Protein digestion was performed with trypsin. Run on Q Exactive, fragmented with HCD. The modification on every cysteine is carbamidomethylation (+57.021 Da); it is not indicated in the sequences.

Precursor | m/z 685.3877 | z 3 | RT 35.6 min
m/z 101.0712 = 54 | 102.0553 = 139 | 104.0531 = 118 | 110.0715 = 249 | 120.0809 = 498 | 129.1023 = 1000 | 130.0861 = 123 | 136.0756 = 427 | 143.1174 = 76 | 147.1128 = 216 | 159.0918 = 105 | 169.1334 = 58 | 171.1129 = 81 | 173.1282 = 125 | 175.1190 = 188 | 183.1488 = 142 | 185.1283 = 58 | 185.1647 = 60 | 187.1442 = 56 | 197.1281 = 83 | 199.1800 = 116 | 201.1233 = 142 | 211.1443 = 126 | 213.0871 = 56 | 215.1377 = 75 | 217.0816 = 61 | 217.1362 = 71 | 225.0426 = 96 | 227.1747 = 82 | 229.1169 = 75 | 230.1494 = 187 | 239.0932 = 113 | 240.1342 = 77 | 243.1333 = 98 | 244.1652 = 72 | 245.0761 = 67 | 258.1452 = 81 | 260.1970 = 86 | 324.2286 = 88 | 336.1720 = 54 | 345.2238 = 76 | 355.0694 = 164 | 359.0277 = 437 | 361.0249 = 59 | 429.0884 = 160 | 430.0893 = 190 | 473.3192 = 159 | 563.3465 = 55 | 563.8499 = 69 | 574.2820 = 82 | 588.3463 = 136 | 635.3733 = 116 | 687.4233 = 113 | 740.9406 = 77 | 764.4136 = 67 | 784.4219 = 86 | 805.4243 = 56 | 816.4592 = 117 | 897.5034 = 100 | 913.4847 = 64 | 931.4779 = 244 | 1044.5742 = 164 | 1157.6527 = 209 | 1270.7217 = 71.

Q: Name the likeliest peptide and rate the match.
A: TKTENPLILIDEVDKIGR (99%)

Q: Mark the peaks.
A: immonium E at 102.0553, y1 at 175.1190, b2 at 230.1494, int. PLI at 324.2286, b6++ at 336.1720, y3 at 345.2238, y4 at 473.3192, b5 at 574.2820, y5 at 588.3463, y6 at 687.4233, y13++ at 740.9406, b7 at 784.4219, y7 at 816.4592, b8 at 897.5034, y8-H2O at 913.4847, y8 at 931.4779, y9 at 1044.5742, y10 at 1157.6527, y11 at 1270.7217

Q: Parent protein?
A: Lon protease homolog, mitochondrial (LONP1, P36776), residues 580 to 597.

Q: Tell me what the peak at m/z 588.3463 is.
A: The m/z 588.3463 peak is y5, meaning the last 5 residues (DKIGR), charge 1+.

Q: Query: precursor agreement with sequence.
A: Calculated m/z: 685.3879; error: -0.3 ppm.